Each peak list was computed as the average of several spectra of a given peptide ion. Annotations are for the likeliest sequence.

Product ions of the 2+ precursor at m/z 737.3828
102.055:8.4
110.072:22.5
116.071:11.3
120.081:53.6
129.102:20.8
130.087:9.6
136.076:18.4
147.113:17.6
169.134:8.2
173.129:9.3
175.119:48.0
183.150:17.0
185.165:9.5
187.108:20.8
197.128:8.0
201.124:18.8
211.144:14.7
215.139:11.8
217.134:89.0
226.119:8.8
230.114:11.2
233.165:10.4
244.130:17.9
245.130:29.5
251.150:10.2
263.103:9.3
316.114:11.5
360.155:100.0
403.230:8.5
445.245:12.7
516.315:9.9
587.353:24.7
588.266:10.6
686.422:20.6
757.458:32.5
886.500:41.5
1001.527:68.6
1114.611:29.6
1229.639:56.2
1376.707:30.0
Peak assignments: y1 +R 175.119, y3 +VE 403.230, y4 +L 516.315, y5 +A 587.353, y6 +V 686.422, y7 +A 757.458, y8 +E 886.500, y9 +D 1001.527, y10 +I 1114.611, y11 +D 1229.639, y12 +F 1376.707, b2 +PF 245.130, b3 +D 360.155, b5 +ID 588.266, a2 217.134, int FD 263.103, int DEA 316.114, immonium E 102.055, immonium F 120.081
Leading candidate: PFDIDEAVALVER
Estimated confidence: 99%
Theoretical neutral mass: 1472.7511 Da
Stretches of unproven order: V11-E12

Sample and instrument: This sample is of Escherichia coli origin. Fragmentation type: HCD.